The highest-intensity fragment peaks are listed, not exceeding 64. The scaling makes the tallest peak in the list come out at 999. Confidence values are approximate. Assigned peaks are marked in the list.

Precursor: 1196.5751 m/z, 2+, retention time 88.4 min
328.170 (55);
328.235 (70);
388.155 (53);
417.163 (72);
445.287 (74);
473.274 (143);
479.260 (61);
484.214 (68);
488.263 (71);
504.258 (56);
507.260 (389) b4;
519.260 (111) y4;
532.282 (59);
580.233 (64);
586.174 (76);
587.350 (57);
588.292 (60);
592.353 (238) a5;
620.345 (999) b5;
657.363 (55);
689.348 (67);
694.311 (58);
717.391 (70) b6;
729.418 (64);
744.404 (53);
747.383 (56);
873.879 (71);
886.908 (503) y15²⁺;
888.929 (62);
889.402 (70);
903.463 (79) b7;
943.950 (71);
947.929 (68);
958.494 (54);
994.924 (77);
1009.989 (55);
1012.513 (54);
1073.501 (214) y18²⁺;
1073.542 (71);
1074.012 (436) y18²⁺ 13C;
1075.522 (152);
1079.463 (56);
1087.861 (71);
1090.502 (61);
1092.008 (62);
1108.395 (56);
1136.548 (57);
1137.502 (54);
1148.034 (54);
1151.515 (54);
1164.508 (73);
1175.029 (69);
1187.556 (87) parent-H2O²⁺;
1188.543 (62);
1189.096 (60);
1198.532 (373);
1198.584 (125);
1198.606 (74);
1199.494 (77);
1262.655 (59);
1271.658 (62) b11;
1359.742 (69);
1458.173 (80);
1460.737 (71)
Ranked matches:
1) VFPYIPWGPDVNNTVC[Propionamide]TNER [90%]
Modifications: propionamide on C16 | Calculated mass: 2391.1318 Da | Mass error: +1.6 ppm | Share of listed intensity explained: 45% | Bond coverage: 7 of 19 | From protein: Mitochondrial Rho GTPase 1 (RHOT1, Q8IXI2) | Protein positions: 335-354 | Taxon: Homo sapiens | Residues whose order the peaks leave open: V1-F2, P3-Y4, G8-V11, N12-C16, T17-R20

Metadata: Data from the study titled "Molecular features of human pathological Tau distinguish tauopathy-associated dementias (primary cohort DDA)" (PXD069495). The sample was prepared from Homo sapiens. Cortex homogenised, sarkosyl-insoluble fraction isolated by ultracentrifugation, FASP trypsin digestion with acrylamide alkylation, C18 desalting; nanoElute C18 90 min gradient on timsTOF Pro in DDA-PASEF mode. Recorded for this sample: material: cerebral cortex; clinical group: chronic traumatic encephalopathy; extract: sarkosyl-insoluble fraction. The proteins had been digested by trypsin. Spectrometer: timsTOF Pro.